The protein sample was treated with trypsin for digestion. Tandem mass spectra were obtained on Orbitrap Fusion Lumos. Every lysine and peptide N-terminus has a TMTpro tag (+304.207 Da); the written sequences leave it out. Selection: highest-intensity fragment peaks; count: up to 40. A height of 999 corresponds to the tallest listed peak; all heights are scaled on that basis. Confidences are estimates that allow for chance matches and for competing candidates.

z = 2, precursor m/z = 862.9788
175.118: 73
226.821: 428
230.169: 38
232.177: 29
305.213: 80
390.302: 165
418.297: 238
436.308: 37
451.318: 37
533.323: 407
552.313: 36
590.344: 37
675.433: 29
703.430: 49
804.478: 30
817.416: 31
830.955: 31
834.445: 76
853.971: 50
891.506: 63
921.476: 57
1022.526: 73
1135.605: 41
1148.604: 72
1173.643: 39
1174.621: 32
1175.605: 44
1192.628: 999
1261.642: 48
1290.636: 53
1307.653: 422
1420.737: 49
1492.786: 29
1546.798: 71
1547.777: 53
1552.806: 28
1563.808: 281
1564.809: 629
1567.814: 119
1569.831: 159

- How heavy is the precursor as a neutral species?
  That works out to 1723.943 Da: (m/z − 1.00728) × 2.

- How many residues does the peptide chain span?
  Length: 13 residues.

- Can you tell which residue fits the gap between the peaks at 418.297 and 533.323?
  The match is asparagine (N) with deamidation: gap 115.026, residue mass 115.027.

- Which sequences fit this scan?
    IN(deam)GITSPNAYTLR [near certain]

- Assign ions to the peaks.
  - 175.118: y1+
- 305.213: cleaved tag
- 390.302: a1+
- 418.297: b1+
- 533.323: b2+
- 552.313: y4+
- 590.344: b3+
- 675.433: a4+
- 703.430: b4+
- 804.478: b5+
- 817.416: y7-NH3+
- 834.445: y7+
- 853.971: precursor-H2O++
- 891.506: b6+
- 921.476: y8+
- 1022.526: y9+
- 1135.605: y10+
- 1173.643: b9+
- 1174.621: y11-H2O+
- 1175.605: y11-NH3+
- 1192.628: y11+
- 1290.636: y12-NH3+
- 1307.653: y12+

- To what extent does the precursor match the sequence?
  A theoretical m/z of 862.9787 puts the error at +0.1 ppm.

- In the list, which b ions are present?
  b1, b2, b3, b4, b5, b6 and b9.